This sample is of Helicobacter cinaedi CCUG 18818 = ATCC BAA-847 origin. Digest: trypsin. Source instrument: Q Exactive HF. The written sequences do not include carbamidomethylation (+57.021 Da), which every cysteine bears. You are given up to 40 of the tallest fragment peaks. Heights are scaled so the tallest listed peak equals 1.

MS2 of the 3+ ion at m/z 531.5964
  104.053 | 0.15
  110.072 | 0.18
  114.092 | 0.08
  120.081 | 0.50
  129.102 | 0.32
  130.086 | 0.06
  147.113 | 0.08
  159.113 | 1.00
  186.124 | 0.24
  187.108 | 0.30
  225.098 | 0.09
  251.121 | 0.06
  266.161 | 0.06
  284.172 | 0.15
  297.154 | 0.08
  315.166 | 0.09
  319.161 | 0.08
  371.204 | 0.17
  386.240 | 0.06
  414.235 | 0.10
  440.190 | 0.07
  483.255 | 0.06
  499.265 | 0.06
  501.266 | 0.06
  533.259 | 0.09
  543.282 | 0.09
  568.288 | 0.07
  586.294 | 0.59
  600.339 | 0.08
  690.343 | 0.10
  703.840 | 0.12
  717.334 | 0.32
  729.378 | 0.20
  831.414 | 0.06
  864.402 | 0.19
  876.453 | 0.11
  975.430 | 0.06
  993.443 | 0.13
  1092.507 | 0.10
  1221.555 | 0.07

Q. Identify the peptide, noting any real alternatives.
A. SVGKEVEFMSQSHK - 0.99

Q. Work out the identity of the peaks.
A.
| m/z | ion |
|---|---|
| 147.113 | y1 |
| 284.172 | y2 |
| 371.204 | y3 |
| 499.265 | y4 |
| 586.294 | y5 |
| 717.334 | y6 |
| 864.402 | y7 |
| 993.443 | y8 |
| 1092.507 | y9 |
| 1221.555 | y10 |
| 703.840 | y12(2+) |
| 187.108 | b2 |
| 501.266 | b5 |
| 600.339 | b6 |
| 729.378 | b7 |
| 876.453 | b8 |
| 129.102 | y1-H2O |
| 130.086 | y1-NH3 |
| 266.161 | y2-H2O |
| 568.288 | y5-H2O |
| 975.430 | y8-H2O |
| 483.255 | b5-H2O |
| 159.113 | a2 |
| 186.124 | internal GK |
| 225.098 | internal SH |
| 297.154 | internal GKE-H2O |
| 315.166 | internal GKE |
| 414.235 | internal VGKE |
| 440.190 | internal SQSH |
| 104.053 | imm(M) |
| 110.072 | imm(H) |
| 120.081 | imm(F) |

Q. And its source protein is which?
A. Aspartate-semialdehyde dehydrogenase (asd, A0AAI8QGU1), residues 41 to 54.

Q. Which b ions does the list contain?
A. b2, b5, b6, b7 and b8.

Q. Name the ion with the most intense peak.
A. m/z 159.113 is assigned as a2, that is, the first 2 residues (SV), charge 1+, minus CO.